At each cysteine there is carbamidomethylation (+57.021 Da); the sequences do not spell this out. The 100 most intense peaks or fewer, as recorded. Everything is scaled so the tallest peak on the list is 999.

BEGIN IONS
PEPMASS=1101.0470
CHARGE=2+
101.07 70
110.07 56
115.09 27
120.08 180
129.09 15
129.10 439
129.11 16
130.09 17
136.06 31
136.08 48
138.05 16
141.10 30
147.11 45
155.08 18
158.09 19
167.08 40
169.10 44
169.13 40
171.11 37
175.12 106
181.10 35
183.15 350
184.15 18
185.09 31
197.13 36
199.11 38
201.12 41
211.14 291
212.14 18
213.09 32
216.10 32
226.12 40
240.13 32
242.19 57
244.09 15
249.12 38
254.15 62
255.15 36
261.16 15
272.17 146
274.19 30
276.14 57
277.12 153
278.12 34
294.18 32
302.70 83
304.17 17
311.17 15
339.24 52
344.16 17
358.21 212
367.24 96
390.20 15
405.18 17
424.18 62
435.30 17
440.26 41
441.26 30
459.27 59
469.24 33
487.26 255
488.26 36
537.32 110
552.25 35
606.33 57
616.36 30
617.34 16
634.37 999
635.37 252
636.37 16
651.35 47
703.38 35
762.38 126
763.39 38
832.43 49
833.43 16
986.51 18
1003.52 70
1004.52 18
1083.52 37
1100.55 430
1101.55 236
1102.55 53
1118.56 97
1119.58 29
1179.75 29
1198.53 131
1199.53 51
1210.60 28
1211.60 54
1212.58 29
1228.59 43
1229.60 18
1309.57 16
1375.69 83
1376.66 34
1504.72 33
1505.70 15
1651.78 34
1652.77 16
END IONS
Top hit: LKPIFEFQPGNES(ph)PPPAPR
Probability correct: 99%
Molecular formula: C99H150N25O30P
Share of listed intensity explained: 45%
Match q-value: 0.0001
Measured neutral mass: 2200.079 Da
Annotated peaks: y1 (175.12), y2 (272.17), y4 (440.26), y5 (537.32), y6 (634.37), y11 (1198.53), b2 (242.19), b3 (339.24), y1-NH3 (158.09), y2-NH3 (255.15), y6-NH3 (617.34), y8-H3PO4 (832.43), y12-NH3 (1309.57), y13-H3PO4 (1375.69), y14-H3PO4 (1504.72), y15-H3PO4 (1651.78), b4-NH3 (435.30), internal-PIF (358.21), internal-IFE (390.20), internal-EFQ (405.18), internal-FEF (424.18), internal-PIFE (487.26), internal-FEFQ (552.25), internal-PIFEFQ (762.38), Q immonium (101.07), F immonium (120.08), R immonium (129.11), internal-PIFE isotope (488.26), y6 isotope (635.37), y6 2nd isotope (636.37), internal-PIFEFQ isotope (763.39), y8-H3PO4 isotope (833.43), y11 isotope (1199.53)

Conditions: The biological source of the sample is Neurospora crassa. Proteins were cut into peptides with trypsin. The measurements were made on Q Exactive.